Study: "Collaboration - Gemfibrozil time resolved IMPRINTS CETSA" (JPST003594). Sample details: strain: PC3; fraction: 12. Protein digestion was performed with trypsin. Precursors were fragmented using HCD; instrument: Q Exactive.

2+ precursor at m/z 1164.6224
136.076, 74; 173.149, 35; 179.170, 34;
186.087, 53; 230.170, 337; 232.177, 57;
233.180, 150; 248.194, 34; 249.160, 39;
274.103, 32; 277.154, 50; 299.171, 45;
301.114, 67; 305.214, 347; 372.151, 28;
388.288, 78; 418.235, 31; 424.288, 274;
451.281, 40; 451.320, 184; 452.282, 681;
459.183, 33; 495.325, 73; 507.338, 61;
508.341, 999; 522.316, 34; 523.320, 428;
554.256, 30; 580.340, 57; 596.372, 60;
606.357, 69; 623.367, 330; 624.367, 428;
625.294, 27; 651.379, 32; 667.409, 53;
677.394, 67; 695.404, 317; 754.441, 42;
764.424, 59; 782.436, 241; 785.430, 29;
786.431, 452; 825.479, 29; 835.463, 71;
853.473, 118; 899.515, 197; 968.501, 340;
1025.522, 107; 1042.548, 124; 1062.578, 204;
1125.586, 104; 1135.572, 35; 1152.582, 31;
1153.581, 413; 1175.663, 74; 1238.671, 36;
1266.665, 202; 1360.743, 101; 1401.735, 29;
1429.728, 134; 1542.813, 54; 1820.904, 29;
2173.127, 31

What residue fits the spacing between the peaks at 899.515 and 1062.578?
A residue mass of 163.063, that of tyrosine (Y), matches the observed gap of 163.063.

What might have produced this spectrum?
[+304.2071]-FATASADGQIYIYDGK[+304.2071]
Confidence in the match: 99%

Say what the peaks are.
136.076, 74 [immonium Y]; 173.149, 35 [?]; 179.170, 34 [?];
186.087, 53 [int GQ]; 230.170, 337 [?]; 232.177, 57 [?];
233.180, 150 [?]; 248.194, 34 [?]; 249.160, 39 [int IY-CO];
274.103, 32 [int SAD]; 277.154, 50 [int IY]; 299.171, 45 [int GQI];
301.114, 67 [int DGQ]; 305.214, 347 [tag ion]; 372.151, 28 [int ADGQ];
388.288, 78 [?]; 418.235, 31 [?]; 424.288, 274 [a1];
451.281, 40 [?]; 451.320, 184 [y1]; 452.282, 681 [b1];
459.183, 33 [?]; 495.325, 73 [a2]; 507.338, 61 [?];
508.341, 999 [y2]; 522.316, 34 [?]; 523.320, 428 [b2];
554.256, 30 [?]; 580.340, 57 [?]; 596.372, 60 [a3];
606.357, 69 [b3-H2O]; 623.367, 330 [y3]; 624.367, 428 [b3];
625.294, 27 [?]; 651.379, 32 [?]; 667.409, 53 [a4];
677.394, 67 [b4-H2O]; 695.404, 317 [b4]; 754.441, 42 [a5];
764.424, 59 [b5-H2O]; 782.436, 241 [b5]; 785.430, 29 [?];
786.431, 452 [y4]; 825.479, 29 [a6]; 835.463, 71 [b6-H2O];
853.473, 118 [b6]; 899.515, 197 [y5]; 968.501, 340 [b7];
1025.522, 107 [b8]; 1042.548, 124 [?]; 1062.578, 204 [y6];
1125.586, 104 [a9]; 1135.572, 35 [b9-H2O]; 1152.582, 31 [?];
1153.581, 413 [b9]; 1175.663, 74 [y7]; 1238.671, 36 [a10];
1266.665, 202 [b10]; 1360.743, 101 [y9]; 1401.735, 29 [a11];
1429.728, 134 [b11]; 1542.813, 54 [b12]; 1820.904, 29 [b14];
2173.127, 31 [?]

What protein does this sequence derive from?
WD repeat-containing protein 1 (WDR1, O75083), residues 204 to 219.

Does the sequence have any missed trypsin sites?
Zero.

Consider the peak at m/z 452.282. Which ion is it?
m/z 452.282 is labelled b1, which refers to the first residue (F), charge 1+.

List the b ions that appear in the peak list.
b1, b2, b3, b4, b5, b6, b7, b8, b9, b10, b11, b12 and b14.